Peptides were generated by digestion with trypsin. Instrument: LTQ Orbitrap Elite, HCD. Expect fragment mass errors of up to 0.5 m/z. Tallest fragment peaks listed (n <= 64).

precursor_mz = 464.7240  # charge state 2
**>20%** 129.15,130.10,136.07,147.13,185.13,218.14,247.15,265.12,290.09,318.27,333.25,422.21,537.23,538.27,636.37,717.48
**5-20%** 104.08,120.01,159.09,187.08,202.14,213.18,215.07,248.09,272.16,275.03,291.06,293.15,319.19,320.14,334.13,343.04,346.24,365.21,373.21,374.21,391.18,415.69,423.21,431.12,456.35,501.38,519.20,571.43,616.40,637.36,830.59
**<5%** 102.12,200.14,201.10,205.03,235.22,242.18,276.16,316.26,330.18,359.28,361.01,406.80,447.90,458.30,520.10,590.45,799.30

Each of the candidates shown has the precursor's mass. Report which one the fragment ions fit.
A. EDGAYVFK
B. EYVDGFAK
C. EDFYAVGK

Option: B; peptide: EYVDGFAK.

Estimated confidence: 99%
Marked peaks: 102.12 (a1) | 120.01 (immonium F) | 129.15 (y1-H2O) | 136.07 (immonium Y) | 147.13 (y1) | 200.14 (y2-H2O) | 201.10 (y2-NH3) | 218.14 (y2) | 265.12 (a2) | 275.03 (b2-H2O) | 293.15 (b2) | 365.21 (y3) | 374.21 (b3-H2O) | 391.18 (y7-H2O²⁺) | 422.21 (y4) | 423.21 (y4 iso1) | 519.20 (y5-H2O) | 537.23 (y5) | 538.27 (y5 iso1) | 636.37 (y6) | 637.36 (y6 iso1) | 799.30 (y7)